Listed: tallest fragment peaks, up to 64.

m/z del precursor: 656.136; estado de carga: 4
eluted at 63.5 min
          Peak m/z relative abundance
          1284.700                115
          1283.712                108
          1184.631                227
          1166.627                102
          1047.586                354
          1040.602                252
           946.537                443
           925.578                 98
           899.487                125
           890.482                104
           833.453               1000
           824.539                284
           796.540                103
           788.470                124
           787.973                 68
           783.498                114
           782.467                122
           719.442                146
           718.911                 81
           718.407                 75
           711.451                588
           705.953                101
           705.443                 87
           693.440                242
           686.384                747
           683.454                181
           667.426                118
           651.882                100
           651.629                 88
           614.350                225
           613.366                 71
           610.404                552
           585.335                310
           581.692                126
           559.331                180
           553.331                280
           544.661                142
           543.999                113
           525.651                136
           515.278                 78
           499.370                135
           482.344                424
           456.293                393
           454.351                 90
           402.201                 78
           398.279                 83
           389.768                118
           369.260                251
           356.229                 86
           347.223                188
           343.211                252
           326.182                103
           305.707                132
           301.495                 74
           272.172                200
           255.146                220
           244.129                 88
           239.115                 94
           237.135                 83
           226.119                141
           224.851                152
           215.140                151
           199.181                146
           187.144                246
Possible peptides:
* RLVLQTITDKGIVHTLFTEIAPR (99%)
Modified residues: none
Theoretical neutral mass: 2620.5065 Da
Explained intensity: 81%
Bond coverage: 18 of 22
Organism: Streptomyces peucetius
Annotation:
833.453,y7
686.384,y6
711.451,b6
610.404,b5
946.537,y8
482.344,b4
456.293,y4
1047.586,y9
585.335,y5
824.539,b7
1040.602,b9
343.211,y3
369.260,b3
187.144,int. TI-CO
693.440,b6-H2O
1184.631,y10
255.146,y2-NH3
272.172,y2
347.223,b6-H2O^2
683.454,a6
559.331,b15^3
215.140,int. TI
719.442,b13^2
525.651,b14^3
305.707,b5^2
899.487,y16^2
788.470,b14^2 iso1
1283.712,y11
890.482,y16-H2O^2
796.540,a7
326.182,y3-NH3
1166.627,y10-H2O
651.882,precursor-NH3^4
925.578,b8
239.115,int. HT
454.351,a4
651.629,precursor-H2O^4
244.129,int. DK
356.229,b6^2
237.135,int. VH
398.279,int. KGIV
718.911,y13-H2O^2 iso1
402.201,int. TDKG
718.407,y13-H2O^2
613.366,b11^2
787.973,b14^2

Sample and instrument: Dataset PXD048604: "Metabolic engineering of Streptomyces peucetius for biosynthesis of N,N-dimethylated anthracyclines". Organism: Streptomyces peucetius subsp. caesius. Enzyme: trypsin. Acquired on Q Exactive HF with HCD.